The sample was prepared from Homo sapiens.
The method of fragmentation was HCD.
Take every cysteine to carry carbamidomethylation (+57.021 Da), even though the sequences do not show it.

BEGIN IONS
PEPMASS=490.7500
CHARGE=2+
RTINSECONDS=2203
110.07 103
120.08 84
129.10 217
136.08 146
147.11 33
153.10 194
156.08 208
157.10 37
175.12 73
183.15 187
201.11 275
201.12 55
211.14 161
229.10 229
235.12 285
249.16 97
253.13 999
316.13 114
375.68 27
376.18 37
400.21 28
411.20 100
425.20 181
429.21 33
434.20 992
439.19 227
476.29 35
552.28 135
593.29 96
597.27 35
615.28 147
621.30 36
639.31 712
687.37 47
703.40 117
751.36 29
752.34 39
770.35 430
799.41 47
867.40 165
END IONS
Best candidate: IPMSLGEPH [90%]
Mods: none
Molecular formula: C43H69N11O13S
Calculated monoisotopic mass: 979.4797 Da
Precursor mass error: +5.9 ppm
Explained intensity: 81%
Bond coverage: 7 of 8
Precursor neutral mass: 979.485 Da
Marked peaks: 253.13 (y2); 434.20 (y8^2+); 639.31 (y6); 770.35 (y7); 235.12 (y2-H2O); 201.11 (int(PM-CO)); 229.10 (int(PM)); 439.19 (y4); 156.08 (y1); 183.15 (a2); 425.20 (y8-H2O^2+); 867.40 (y8); 211.14 (b2); 615.28 (int(PMSLGE)); 552.28 (y5); 316.13 (int(PMS)); 110.07 (Imm-H); 411.20 (b4-H2O); 201.12 (int(SL)); 752.34 (y7-H2O); 621.30 (y6-H2O); 429.21 (b4)